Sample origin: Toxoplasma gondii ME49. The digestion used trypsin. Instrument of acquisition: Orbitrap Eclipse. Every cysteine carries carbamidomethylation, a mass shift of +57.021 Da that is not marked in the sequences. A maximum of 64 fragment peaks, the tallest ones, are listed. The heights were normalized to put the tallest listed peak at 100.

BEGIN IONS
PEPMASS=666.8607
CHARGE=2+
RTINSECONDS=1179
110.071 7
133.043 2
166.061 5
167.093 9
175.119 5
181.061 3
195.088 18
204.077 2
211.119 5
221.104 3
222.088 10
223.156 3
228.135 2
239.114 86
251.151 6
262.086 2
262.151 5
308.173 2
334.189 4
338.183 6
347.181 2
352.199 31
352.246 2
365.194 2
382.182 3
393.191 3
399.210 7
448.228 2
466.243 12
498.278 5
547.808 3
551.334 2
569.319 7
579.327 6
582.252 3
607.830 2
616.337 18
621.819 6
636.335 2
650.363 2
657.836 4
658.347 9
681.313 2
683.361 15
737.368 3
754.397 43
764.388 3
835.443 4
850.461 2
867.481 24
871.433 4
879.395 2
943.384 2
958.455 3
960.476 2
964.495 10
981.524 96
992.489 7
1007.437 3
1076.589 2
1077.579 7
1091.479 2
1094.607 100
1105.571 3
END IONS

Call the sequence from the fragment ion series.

A neutral mass of 1331.707 Da follows from the precursor at m/z 666.8607 with charge 2+.

The y series goes from the C-terminus, and its starting value is water plus a proton (19.018):
y1 175.119: +156.101 = R
y2 262.151: +87.032 = S
y3 399.210: +137.059 = H
y4 498.278: +99.068 = V
y5 569.319: +71.041 = A
y6 683.361: +114.042 = N
y7 754.397: +71.036 = A
y8 867.481: +113.084 = L/I
y9 981.524: +114.043 = N
y10 1094.607: +113.083 = L/I
Step from the final y ion to the whole peptide (MH+): 238.11 = maybe H + T; order not shown

Here is the b series, read from the N-terminus and starting from a proton (1.007):
b2 239.114: +238.107 = maybe H + T; order not shown
b3 352.199: +113.085 = L/I
b4 466.243: +114.044 = N
b5 579.327: +113.084 = L/I
b6 650.363: +71.036 = A
b8 835.443: +185.080 = maybe A + N, or G + Q; order not shown

What the steps support is [238.107 Da]LNLANAVHSR; they leave the rest open. L stands for leucine or isoleucine, which have the same mass.

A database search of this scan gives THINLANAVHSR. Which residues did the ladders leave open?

The gap of 238.107 is TH, calculated 238.107.
Total: 1331.706 Da calculated, 1331.707 Da from the precursor.

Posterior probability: 99%
Assigned peaks: 110.071: imm(H) | 175.119: y1 | 211.119: a2 | 221.104: b2-H2O | 223.156: internal-HI-CO | 228.135: internal-IN | 239.114: b2 | 251.151: internal-HI | 262.151: y2 | 308.173: internal-AVH | 334.189: b3-H2O | 352.199: b3 | 365.194: internal-HIN | 382.182: y3-NH3 | 399.210: y3 | 448.228: b4-H2O | 466.243: b4 | 498.278: y4 | 547.808: y10 2+ | 551.334: a5 | 569.319: y5 | 579.327: b5 | 607.830: y11-NH3 2+ | 616.337: y11 2+ | 650.363: b6 | 658.347: parent-NH3 2+ | 683.361: y6 | 737.368: y7-NH3 | 754.397: y7 | 835.443: b8 | 850.461: y8-NH3 | 867.481: y8 | 964.495: y9-NH3 | 981.524: y9 | 1076.589: y10-H2O | 1077.579: y10-NH3 | 1094.607: y10